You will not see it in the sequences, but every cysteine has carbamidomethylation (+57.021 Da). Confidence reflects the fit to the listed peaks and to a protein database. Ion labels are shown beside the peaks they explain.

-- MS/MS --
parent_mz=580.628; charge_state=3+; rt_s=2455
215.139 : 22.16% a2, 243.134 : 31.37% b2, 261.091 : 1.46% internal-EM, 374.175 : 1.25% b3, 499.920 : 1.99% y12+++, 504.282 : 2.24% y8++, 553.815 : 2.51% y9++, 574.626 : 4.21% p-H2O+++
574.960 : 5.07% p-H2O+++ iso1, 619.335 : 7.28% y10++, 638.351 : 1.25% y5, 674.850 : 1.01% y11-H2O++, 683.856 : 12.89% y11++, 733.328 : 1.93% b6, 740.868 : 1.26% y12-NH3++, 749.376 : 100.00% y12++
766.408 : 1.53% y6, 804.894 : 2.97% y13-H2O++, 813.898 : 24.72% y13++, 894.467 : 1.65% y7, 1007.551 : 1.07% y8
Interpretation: LEMEMVIQQYEKAK
Reliability: near certain, 99%
Modified residues: none
Bond coverage: 9 of 13
Neutral mass: 1738.862 Da

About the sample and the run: Sample details: run type: standard. Fragmentation was carried out by HCD. Sample: chemically synthesised peptides.